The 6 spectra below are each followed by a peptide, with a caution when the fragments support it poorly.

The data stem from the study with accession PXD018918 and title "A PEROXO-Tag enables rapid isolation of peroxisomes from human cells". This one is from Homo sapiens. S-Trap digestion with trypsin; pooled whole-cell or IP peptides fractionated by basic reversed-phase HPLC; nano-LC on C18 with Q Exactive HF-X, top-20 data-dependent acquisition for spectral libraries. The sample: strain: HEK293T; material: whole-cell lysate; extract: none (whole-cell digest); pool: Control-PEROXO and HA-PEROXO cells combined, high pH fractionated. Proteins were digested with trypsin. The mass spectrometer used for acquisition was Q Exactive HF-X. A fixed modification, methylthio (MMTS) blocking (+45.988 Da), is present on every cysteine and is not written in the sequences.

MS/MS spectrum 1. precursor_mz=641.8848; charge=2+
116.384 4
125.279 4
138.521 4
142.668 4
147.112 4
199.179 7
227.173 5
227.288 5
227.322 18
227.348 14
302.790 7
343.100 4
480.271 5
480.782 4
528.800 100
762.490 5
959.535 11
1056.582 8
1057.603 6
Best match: LLPPLLQIVCK - probable, 90%
Calculated monoisotopic mass: 1281.7553 Da; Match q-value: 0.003
Peak annotations:
ion	m/z
y1	147.112
a2	199.179
b2	227.173
y8²⁺	480.271
y9²⁺	528.800
y8	959.535
y9	1056.582

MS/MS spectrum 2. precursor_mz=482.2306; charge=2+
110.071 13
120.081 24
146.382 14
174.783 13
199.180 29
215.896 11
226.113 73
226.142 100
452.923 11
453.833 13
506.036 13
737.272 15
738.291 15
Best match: LLCEHFR - possible, 60%
Peak annotations:
ion	m/z
imm(H)	110.071
imm(F)	120.081
a2	199.180
y5	737.272

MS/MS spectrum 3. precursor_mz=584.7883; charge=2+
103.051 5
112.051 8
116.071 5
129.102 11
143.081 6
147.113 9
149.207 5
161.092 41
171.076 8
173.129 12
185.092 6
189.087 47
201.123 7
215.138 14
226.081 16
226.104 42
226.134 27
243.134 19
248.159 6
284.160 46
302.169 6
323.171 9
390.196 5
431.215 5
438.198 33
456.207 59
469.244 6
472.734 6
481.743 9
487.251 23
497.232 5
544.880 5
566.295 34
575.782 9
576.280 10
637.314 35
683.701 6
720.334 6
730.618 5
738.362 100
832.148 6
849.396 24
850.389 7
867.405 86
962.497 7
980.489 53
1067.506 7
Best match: TSLETSNSTTK - confident, 99%
Calculated monoisotopic mass: 1167.5619 Da; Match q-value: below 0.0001
Peak annotations:
ion	m/z
y1-H2O	129.102
y1	147.113
a2	161.092
b2-H2O	171.076
internal SL-CO	173.129
b2	189.087
internal SL	201.123
internal LE-CO	215.138
internal LE	243.134
y2	248.159
b3-H2O	284.160
b3	302.169
b4	431.215
y9-H2O²⁺	481.743
precursor-H2O²⁺	575.782
precursor-NH3²⁺	576.280
y6	637.314
y7	738.362
y8-H2O	849.396
y8	867.405
y9	980.489

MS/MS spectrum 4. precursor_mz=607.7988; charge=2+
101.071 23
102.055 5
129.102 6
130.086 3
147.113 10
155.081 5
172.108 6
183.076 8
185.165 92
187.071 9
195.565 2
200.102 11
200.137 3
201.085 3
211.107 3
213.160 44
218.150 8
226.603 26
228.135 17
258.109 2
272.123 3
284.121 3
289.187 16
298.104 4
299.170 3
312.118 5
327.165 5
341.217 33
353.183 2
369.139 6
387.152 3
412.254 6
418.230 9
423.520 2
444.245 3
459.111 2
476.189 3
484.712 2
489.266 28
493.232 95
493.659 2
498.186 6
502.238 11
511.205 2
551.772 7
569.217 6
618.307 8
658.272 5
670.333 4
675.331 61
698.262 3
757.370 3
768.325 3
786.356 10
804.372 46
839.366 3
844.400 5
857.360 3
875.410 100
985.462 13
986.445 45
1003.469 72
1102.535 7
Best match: SPSVSSPEPAEK - probable, 90%
Calculated monoisotopic mass: 1213.5826 Da; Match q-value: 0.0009
Peak annotations:
ion	m/z
imm(E)	102.055
y1-H2O	129.102
y1-NH3	130.086
y1	147.113
b3	272.123
y6-NH3²⁺	327.165
b4-H2O	353.183
y4	444.245
y6	670.333
y7	757.370
y8	844.400

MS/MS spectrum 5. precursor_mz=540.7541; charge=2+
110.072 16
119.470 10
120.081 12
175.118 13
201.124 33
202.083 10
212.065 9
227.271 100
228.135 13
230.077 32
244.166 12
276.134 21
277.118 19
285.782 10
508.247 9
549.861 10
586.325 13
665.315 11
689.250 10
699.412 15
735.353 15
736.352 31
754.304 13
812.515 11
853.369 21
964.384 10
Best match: VQVMDACLR - probable, 90%
Calculated monoisotopic mass: 1079.4926 Da; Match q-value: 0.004
Peak annotations:
ion	m/z
y1	175.118
b2	228.135
y4	508.247
y6	754.304
y7	853.369

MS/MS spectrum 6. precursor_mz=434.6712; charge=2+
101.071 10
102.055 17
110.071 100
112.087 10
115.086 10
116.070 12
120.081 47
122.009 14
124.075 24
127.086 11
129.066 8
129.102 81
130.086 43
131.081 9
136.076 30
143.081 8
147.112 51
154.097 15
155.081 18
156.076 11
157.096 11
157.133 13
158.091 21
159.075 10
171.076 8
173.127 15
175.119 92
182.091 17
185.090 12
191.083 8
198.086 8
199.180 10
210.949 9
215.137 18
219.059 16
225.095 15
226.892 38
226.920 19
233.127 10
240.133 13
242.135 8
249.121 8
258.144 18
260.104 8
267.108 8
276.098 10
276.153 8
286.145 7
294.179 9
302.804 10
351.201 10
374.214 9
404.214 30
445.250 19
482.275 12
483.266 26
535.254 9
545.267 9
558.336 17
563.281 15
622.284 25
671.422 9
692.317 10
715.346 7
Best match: CPSMGAEK - confident, 99%
Calculated monoisotopic mass: 867.3289 Da; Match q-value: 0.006
Peak annotations:
ion	m/z
imm(E)	102.055
a1	122.009
y1-H2O	129.102
y1-NH3	130.086
y1	147.112
a2	219.059
y2-H2O	258.144
y2	276.153
y4	404.214
y5	535.254
y6	622.284